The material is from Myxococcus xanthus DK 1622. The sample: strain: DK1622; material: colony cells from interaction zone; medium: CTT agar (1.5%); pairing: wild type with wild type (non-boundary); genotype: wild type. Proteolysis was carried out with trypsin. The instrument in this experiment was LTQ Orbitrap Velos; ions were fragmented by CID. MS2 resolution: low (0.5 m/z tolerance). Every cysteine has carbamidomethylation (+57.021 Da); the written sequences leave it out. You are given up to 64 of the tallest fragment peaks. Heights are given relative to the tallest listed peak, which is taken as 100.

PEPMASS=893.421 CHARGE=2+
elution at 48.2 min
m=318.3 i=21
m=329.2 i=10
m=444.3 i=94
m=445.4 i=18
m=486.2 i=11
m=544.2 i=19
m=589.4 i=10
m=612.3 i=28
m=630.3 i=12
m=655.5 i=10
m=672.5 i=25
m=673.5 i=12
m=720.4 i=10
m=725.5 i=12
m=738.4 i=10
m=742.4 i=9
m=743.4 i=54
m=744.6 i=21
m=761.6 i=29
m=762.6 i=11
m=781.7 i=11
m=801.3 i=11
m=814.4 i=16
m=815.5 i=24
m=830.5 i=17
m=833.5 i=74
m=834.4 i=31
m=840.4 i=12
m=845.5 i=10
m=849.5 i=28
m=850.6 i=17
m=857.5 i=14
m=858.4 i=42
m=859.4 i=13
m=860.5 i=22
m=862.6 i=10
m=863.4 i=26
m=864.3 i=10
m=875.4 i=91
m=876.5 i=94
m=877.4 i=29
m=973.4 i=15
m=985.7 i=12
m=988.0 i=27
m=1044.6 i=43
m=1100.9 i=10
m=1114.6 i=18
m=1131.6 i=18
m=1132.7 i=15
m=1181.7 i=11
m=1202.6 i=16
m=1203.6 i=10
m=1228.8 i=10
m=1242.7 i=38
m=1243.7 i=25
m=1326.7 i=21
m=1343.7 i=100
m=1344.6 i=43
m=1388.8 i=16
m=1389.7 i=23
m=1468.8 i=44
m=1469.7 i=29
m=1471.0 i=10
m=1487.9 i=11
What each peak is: 318.3 is y3 | 544.2 is y5 | 655.5 is b7 | 672.5 is y6 | 673.5 is y6 13C | 725.5 is b8-NH3 | 742.4 is b8 | 801.3 is y7 | 985.7 is b11 | 1044.6 is y10 | 1114.6 is b12 | 1131.6 is y11 | 1132.7 is y11 13C | 1202.6 is y12 | 1203.6 is y12 13C | 1242.7 is b13 | 1243.7 is b13 13C | 1388.8 is y14 | 1468.8 is b15 | 1469.7 is b15 13C | 1487.9 is y15
Likeliest peptide: AQVVGEASGGEEKPEPMA
How sure: high, 98%
Modified residues: none
Monoisotopic mass: 1784.8251 Da
Backbone bonds with an ion: 9 of 17
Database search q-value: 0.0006
Organism: Myxococcus xanthus
Residues whose order the peaks leave open: A1-V3, G5-E6, G9-E11, P14-E15, P16-A18